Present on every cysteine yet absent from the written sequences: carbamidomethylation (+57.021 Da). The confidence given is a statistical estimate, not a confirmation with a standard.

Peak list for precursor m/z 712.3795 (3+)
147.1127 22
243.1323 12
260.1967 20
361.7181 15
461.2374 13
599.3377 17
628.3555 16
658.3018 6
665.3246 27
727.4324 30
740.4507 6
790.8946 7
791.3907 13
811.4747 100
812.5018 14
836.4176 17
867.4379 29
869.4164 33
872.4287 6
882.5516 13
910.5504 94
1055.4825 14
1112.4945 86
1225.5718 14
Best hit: RVVIQSGAVIGGEGFGFANEK, probability 80%; or RVVIQSGAVLGGEGFGFANEK, probability 10%
These differ only by I and L, which have the same mass.
Assigned peaks, taking the likeliest candidate:
* 147.1127 = y1+
* 361.7181 = b7-H2O++
* 461.2374 = y4+
* 665.3246 = y6+
* 740.4507 = b7+
* 811.4747 = b8+
* 869.4164 = y8+
* 882.5516 = a9+
* 910.5504 = b9+
* 1055.4825 = y10+
* 1112.4945 = y11+
* 1225.5718 = y12+

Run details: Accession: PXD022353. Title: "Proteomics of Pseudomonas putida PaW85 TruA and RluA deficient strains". The sample originates from Pseudomonas putida KT2440. Conditions of this sample: strain: PaW85 (KT2440 isogenic); material: whole cells; genotype: truA deletion; medium: M9 glucose + casamino acids; time: mid-log phase. The protease here was trypsin. Instrument | LTQ Orbitrap XL.